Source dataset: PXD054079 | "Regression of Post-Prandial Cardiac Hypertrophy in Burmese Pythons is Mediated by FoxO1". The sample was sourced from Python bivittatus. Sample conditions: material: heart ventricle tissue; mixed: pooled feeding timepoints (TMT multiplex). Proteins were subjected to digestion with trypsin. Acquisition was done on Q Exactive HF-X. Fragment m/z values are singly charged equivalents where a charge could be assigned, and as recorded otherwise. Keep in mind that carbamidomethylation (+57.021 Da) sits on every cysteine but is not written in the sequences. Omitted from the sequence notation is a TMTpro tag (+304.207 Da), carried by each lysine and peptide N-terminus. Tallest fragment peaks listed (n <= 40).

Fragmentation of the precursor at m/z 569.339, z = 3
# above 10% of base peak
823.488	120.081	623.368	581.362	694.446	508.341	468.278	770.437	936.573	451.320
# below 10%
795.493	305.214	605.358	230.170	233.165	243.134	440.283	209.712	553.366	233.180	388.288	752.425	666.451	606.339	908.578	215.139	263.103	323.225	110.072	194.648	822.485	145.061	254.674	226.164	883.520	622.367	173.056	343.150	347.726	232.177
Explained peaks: {"y1 +K": 451.320, "y1^2": 226.164, "y2 +G": 508.341, "y2^2": 254.674, "y3 +D": 623.368, "y4 +F": 770.437, "y5 +L": 883.520, "b1 +Y": 468.278, "b2 +I": 581.362, "b3 +L": 694.446, "b4 +E": 823.488, "b5 +L": 936.573, "y3-H2O": 605.358, "y3-NH3": 606.339, "y4-H2O": 752.425, "a1": 440.283, "a2": 553.366, "a3": 666.451, "a4": 795.493, "a5": 908.578, "internal DG-CO": 145.061, "internal DG": 173.056, "internal LE-CO": 215.139, "internal LE": 243.134, "internal FD": 263.103, "imm(F)": 120.081, "whole tag": 305.214}
Leading candidate: YILELFDGK (0.99)
Elemental formula: C69[13C]14H130N12[15N]4O21
Theoretical neutral mass: 1704.9948 Da
Share of listed intensity explained: 94%
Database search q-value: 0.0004